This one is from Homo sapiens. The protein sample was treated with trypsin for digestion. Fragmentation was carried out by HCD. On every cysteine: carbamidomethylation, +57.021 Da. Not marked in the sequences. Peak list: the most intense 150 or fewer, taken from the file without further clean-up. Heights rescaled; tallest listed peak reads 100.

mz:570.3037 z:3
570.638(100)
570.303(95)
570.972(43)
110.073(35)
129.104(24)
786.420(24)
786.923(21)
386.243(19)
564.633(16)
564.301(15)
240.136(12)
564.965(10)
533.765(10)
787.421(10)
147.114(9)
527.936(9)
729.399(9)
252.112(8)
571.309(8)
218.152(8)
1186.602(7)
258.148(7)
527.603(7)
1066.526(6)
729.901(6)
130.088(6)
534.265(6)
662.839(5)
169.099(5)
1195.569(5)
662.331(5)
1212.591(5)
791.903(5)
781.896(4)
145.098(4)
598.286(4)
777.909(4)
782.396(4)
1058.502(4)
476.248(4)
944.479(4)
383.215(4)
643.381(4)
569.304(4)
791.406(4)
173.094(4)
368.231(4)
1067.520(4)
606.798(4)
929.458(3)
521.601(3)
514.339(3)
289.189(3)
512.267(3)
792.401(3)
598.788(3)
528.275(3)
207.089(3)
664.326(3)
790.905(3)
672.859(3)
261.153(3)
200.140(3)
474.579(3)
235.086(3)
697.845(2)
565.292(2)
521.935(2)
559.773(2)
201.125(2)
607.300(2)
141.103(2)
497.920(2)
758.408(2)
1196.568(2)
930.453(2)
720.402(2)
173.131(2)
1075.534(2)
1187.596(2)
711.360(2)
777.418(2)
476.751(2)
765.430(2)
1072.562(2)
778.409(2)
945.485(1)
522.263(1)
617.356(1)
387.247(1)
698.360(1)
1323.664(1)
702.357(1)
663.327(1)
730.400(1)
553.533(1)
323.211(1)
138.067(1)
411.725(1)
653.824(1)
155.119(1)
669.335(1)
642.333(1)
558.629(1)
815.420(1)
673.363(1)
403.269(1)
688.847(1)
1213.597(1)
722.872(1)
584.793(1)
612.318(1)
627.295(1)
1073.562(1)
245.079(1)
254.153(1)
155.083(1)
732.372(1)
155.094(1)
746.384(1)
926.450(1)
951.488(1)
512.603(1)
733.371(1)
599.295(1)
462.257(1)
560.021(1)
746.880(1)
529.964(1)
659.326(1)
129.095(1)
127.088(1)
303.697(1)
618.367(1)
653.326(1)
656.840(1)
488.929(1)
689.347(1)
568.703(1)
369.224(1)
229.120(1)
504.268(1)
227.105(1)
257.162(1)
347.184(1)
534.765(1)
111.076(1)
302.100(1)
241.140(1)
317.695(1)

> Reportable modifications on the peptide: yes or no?
No, nothing to report.

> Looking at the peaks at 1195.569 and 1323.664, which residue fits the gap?
Gap: 128.095 | Match: lysine (K) | Residue mass: 128.095

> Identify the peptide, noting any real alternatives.
HNIRLMGEDEKPAAK
Est. probability: 99%

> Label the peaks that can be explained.
110.073: imm H, 111.076: imm H M+1, 129.104: y1-H2O, 130.088: y1-NH3, 141.103: PA-CO internal, 145.098: y3++, 147.114: y1, 169.099: PA internal, 200.140: y2-H2O, 201.125: y2-NH3, 218.152: y2, 235.086: b2-NH3, 240.136: PAA internal, 241.140: PAA internal M+1, 245.079: ED internal, 252.112: b2, 258.148: EK internal, 261.153: b4++, 289.189: y3, 302.100: GED internal, 317.695: b5++, 347.184: b3-H2O, 368.231: y4-H2O, 369.224: y4-NH3, 383.215: b6++, 386.243: y4, 387.247: y4 M+1, 411.725: b7++, 476.248: b8++, 476.751: b8++ M+1, 504.268: b4-NH3, 514.339: y5, 533.765: b9++, 534.265: b9++ M+1, 534.765: b9++ M+2, 564.301: parent-H2O+++, 564.633: parent-H2O+++ M+1, 564.965: parent-H2O+++ M+2, 570.303: parent+++, 570.638: parent+++ M+1, 570.972: parent+++ M+2, 571.309: parent+++ M+3, 598.286: b10++, 598.788: b10++ M+1, 599.295: b10++ M+2, 617.356: b5-NH3, 643.381: y6, 653.326: b11-H2O++, 653.824: b11-NH3++, 662.331: b11++, 662.839: b11++ M+1, 672.859: y12++, 673.363: y12++ M+1, 702.357: b12-NH3++, 720.402: y13-H2O++, 729.399: y13++, 729.901: y13++ M+1, 730.400: y13++ M+2, 746.384: b13++, 746.880: b13++ M+1, 758.408: y7, 765.430: b6, 777.418: y14-H2O++, 777.909: y14-NH3++, 778.409: y14-NH3++ M+1, 781.896: b14++, 782.396: b14++ M+1, 786.420: y14++, 786.923: y14++ M+1, 787.421: y14++ M+2, 926.450: y9-H2O, 944.479: y9, 945.485: y9 M+1, 951.488: b8, 1058.502: y10-NH3, 1066.526: b9, 1067.520: b9 M+1, 1075.534: y10, 1195.569: b10, 1196.568: b10 M+1, 1323.664: b11

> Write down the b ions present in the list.
b2, b4, b5, b6, b7, b8, b9, b10, b11, b13 and b14.

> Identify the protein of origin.
Prefoldin subunit 2 (PFDN2, Q9UHV9), residues 122 to 136.